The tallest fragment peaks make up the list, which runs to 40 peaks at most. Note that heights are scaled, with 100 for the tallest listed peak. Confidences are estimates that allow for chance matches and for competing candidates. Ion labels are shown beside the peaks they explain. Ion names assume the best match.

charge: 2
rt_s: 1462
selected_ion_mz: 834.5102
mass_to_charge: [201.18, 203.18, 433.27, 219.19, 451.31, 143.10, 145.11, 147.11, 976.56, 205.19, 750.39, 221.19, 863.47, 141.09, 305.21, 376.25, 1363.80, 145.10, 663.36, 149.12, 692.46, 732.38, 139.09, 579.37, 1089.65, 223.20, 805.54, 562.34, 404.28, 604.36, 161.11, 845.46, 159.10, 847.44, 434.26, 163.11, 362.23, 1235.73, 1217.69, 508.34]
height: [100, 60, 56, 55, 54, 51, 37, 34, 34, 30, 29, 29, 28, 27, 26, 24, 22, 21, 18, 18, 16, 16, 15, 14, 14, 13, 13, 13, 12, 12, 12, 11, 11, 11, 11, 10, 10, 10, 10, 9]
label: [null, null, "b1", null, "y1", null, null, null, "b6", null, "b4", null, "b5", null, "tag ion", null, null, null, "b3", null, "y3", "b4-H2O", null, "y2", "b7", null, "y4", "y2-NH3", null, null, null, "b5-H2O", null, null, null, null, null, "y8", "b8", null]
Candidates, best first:
1. (itraq8)-QTESILLQK(itraq8), probability 0.99
PTMs: an iTRAQ 8-plex tag on the N-terminus and an iTRAQ 8-plex tag on K9
Error: -1.2 ppm
Cleavages seen: 7 of 8
Source protein: Pyruvate kinase (MAE_55440, B0JGV0)
Location: 433-441
Species: Microcystis aeruginosa

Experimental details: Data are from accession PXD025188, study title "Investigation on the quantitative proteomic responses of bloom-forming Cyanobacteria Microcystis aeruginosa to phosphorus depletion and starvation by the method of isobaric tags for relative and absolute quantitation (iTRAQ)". Organism: Microcystis aeruginosa. Recorded for this sample: strain: FACHB-905; material: cells; medium: BG-11 with varied phosphorus; time: 7 days; mixed conditions: phosphorus 5.4 mg/L (2 replicates), 0.054 mg/L (3 replicates), 0 mg/L (3 replicates); fraction: SCX fraction 6. The sample was digested using trypsin. The fragmentation method was HCD, and the measurements were made on Q Exactive HF.